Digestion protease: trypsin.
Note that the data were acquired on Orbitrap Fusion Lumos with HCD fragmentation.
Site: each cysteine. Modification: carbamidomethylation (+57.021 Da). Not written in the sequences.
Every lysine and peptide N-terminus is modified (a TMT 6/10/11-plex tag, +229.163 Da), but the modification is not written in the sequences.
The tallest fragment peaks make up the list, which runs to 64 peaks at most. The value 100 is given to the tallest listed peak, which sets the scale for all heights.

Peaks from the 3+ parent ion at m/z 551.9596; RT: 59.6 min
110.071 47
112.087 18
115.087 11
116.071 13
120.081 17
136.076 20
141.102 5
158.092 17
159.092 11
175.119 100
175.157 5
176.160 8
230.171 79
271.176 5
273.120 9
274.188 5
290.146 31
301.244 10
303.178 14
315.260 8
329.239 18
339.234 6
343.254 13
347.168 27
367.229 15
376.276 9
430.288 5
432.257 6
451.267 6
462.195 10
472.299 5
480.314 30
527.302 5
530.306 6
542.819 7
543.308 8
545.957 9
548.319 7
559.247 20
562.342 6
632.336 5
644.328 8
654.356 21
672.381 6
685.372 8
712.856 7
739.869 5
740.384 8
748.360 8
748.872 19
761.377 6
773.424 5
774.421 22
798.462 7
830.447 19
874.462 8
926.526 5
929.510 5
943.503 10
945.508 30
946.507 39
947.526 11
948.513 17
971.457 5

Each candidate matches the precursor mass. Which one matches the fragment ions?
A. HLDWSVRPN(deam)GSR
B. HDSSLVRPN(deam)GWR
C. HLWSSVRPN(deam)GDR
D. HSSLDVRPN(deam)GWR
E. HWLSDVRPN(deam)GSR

Answer: C

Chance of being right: 0.99
Assignments: 110.071 imm. H; 112.087 imm. R-17; 158.092 y1-17; 159.092 imm. W; 175.119 y1; 230.171 intact tag; 273.120 y2-17; 290.146 y2; 339.234 a1; 347.168 y3; 367.229 b1; 462.195 y4; 480.314 b2; 545.957 prec-18^3; 548.319 b7^2; 559.247 y5; 644.328 y11^2; 654.356 b9^2; 740.384 b11^2; 971.457 y9-17